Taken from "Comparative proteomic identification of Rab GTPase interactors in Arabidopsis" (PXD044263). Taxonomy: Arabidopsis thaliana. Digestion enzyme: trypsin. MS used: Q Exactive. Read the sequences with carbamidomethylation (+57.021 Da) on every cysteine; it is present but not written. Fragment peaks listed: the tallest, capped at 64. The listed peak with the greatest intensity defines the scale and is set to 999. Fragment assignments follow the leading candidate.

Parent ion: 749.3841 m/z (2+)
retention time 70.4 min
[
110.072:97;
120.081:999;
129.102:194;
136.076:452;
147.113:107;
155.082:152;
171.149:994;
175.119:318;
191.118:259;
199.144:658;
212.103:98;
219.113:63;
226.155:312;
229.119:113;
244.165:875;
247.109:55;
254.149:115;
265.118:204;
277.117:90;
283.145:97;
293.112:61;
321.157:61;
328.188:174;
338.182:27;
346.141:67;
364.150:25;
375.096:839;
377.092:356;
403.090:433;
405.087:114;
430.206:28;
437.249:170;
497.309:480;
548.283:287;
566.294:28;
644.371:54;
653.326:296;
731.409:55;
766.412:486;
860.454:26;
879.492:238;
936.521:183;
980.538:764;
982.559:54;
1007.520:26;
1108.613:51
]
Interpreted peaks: 147.113 y1, 244.165 y2, 497.309 y5, 644.371 y6, 731.409 y7, 860.454 y8, 1007.520 y9, 199.144 b2, 328.188 b3, 129.102 y1-H2O, 226.155 y2-H2O, 171.149 a2, 155.082 int PG, 229.119 int VE, 254.149 int PGV, 265.118 int EY-CO, 277.117 int FE, 293.112 int EY, 346.141 int FES-H2O, 364.150 int FES, 120.081 imm F, 136.076 imm Y
Peptide: VVEYFESFPGVPK (99%)
Elemental formula: C73H104N14O20; Monoisotopic mass: 1496.7551 Da; Mass error: -1.0 ppm; Cleavages seen: 9 of 12; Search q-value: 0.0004; Neutral mass: 1496.754 Da